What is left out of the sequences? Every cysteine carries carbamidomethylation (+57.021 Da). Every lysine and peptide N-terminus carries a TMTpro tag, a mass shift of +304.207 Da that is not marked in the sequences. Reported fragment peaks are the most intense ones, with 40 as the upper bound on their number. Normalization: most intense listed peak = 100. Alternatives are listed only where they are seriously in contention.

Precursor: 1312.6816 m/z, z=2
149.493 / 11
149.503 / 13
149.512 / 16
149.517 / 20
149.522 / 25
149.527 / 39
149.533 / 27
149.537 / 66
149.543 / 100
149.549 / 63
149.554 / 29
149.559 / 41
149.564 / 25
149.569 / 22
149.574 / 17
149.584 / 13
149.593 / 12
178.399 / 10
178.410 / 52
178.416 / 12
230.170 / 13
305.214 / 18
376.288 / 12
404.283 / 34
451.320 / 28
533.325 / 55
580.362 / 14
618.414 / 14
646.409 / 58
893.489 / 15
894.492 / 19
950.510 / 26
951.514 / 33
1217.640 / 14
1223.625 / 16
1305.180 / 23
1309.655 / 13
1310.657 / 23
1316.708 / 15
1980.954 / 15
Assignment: VELPSEEQVSGSQGPSEEK (confidence 90%)
Molecular formula: C99[13C]14H184N24[15N]4O42
Calculated monoisotopic mass: 2623.3474 Da
Error: +0.5 ppm
Explained intensity: 27%
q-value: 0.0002
From protein: A-kinase anchor protein 12 (AKAP12, Q02952)
Location: 377-395
Organism: Homo sapiens
Measured neutral mass: 2623.349 Da
Residues whose order the peaks leave open: P4-V9, S10-Q13, P15-E17
Peak assignments: intact tag 305.214, a1 376.288, b1 404.283, y1 451.320, b2 533.325, y2 580.362, a3 618.414, b3 646.409, y5 893.489, y6 950.510, y10 1309.655

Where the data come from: The sample derives from Homo sapiens. Experimental condition: strain: HCT116; material: cell lysate; extract: soluble fraction after 48-58 °C heat gradient; multiplexed treatments: water control, O-acetyl-ADP-ribose, ADP-ribose, nicotinamide, NAD, AMP (1 mM each). Digestion protease: trypsin. Instrument: Orbitrap Fusion Lumos, HCD.